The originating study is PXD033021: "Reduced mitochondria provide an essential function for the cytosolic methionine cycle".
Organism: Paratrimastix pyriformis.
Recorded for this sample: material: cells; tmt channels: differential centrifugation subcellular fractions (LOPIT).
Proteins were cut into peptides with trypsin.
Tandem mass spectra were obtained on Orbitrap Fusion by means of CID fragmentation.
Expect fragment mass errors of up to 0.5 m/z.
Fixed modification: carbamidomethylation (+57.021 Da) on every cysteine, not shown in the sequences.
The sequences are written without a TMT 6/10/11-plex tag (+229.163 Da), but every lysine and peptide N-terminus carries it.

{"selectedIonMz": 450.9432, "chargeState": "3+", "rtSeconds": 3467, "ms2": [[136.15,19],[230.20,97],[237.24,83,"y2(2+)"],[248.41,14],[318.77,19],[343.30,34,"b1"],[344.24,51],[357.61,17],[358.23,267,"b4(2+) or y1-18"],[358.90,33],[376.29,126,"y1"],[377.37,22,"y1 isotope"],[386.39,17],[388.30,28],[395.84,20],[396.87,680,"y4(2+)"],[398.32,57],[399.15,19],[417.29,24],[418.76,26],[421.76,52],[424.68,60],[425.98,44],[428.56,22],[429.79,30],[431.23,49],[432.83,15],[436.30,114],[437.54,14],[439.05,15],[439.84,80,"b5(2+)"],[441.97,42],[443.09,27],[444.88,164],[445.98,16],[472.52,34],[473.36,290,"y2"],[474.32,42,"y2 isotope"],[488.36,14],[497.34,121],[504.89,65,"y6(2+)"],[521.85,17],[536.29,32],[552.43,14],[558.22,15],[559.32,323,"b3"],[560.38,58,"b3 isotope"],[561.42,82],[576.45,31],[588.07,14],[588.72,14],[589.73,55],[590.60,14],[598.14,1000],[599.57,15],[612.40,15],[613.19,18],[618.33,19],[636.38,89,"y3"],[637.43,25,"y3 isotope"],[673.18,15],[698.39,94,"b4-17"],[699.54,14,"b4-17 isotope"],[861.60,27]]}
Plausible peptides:
1. LTDRYPK (good)
PTMs: only the fixed ones
Theoretical neutral mass: 1349.8073 Da
Mass error: +0.4 ppm
Backbone bonds with an ion: 5 of 6
From protein: Tubulin gamma chain (PAPYR_7514, A0ABQ8UFI4)
Location: 157-163
Taxon: Paratrimastix pyriformis
Precursor neutral mass: 1349.808 Da
Order not fixed by the main ion series: T2-D3